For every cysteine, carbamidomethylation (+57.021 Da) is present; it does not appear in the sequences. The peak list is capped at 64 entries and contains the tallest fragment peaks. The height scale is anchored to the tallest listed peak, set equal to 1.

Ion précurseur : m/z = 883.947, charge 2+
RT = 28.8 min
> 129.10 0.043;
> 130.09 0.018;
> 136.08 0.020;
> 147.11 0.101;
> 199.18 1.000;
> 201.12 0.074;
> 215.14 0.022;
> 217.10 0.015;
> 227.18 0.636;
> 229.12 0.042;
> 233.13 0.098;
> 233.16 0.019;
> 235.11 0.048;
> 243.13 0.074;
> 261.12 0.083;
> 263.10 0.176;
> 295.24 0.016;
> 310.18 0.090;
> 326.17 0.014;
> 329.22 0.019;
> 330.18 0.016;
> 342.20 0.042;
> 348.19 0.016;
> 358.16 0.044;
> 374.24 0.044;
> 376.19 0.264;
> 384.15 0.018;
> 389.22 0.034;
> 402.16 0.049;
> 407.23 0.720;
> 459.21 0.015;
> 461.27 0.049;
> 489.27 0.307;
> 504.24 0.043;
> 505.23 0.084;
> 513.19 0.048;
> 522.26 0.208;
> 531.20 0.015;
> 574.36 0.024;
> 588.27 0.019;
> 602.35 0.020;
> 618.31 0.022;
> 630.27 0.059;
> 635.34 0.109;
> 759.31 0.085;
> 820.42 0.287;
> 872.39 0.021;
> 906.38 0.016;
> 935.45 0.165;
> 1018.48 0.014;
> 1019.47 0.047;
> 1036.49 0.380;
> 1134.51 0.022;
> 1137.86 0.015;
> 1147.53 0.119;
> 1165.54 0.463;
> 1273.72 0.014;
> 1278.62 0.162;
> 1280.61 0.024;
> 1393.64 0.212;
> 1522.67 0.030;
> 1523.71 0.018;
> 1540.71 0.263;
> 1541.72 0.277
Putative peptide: IIFDIETDGQIDPYK
Assignment confidence: 0.99
Bonds covered: 12 of 14
Protein's organism: Helicobacter pylori
Measured neutral mass: 1765.879 Da
Residues the ladder does not order: G9-Q10
Explained peaks: 147.11 y1+; 310.18 y2+; 407.23 y3+; 522.26 y4+; 635.34 y5+; 820.42 y7+; 935.45 y8+; 1036.49 y9+; 1165.54 y10+; 1278.62 y11+; 1393.64 y12+; 1540.71 y13+; 227.18 b2+; 374.24 b3+; 489.27 b4+; 602.35 b5+; 129.10 y1-H2O+; 130.09 y1-NH3+; 389.22 y3-H2O+; 504.24 y4-H2O+; 505.23 y4-NH3+; 618.31 y5-NH3+; 1018.48 y9-H2O+; 1019.47 y9-NH3+; 1147.53 y10-H2O+; 199.18 a2+; 461.27 a4+; 574.36 a5+; 201.12 internal DI-CO; 215.14 internal IE-CO; 229.12 internal DI; 233.13 internal PY-CO; 235.11 internal FD-CO; 243.13 internal IE; 261.12 internal PY; 263.10 internal FD; 326.17 internal IDP; 358.16 internal DIE; 376.19 internal IFD; 402.16 internal TDGQ; 136.08 imm Y; 1541.72 y13+ M+1

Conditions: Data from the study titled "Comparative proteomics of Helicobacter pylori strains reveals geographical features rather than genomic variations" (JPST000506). Experimental condition: organism: Helicobacter pylori. Proteolytic enzyme: trypsin.